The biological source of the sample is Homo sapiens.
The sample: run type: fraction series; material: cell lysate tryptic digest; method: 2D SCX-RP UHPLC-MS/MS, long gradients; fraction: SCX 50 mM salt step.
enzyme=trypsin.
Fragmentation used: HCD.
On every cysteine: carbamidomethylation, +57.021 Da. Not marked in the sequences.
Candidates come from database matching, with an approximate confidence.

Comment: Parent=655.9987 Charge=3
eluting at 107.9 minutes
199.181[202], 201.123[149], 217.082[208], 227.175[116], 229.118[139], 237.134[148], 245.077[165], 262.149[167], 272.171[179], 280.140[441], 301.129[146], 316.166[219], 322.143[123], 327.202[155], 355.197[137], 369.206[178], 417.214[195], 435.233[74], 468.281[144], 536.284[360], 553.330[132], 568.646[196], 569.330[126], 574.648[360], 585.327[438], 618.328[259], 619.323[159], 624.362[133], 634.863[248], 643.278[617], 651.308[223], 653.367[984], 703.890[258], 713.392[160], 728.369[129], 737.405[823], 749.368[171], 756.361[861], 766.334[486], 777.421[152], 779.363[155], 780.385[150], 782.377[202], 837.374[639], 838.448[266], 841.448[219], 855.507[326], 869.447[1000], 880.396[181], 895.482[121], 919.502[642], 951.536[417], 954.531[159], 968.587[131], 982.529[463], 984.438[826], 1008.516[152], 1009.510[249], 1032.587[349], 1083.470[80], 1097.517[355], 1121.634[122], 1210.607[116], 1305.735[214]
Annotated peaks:
869.447: b7
756.361: b6
984.438: y8
837.374: y7
643.278: b5
766.334: y6
982.529: b8
536.284: y4
1097.517: y9
651.308: y5
841.448: a7
272.171: y2
954.531: a8
728.369: a6
322.143: b5^2
1210.607: y10
435.233: y3
Top hit: RN[Deamidated]ENQLIIFADDTYPR 45%; alternatively RNEN[Deamidated]QLIIFADDTYPR 25%; alternatively RNENQ[Deamidated]LIIFADDTYPR 25%
Neutral mass: 1964.974 Da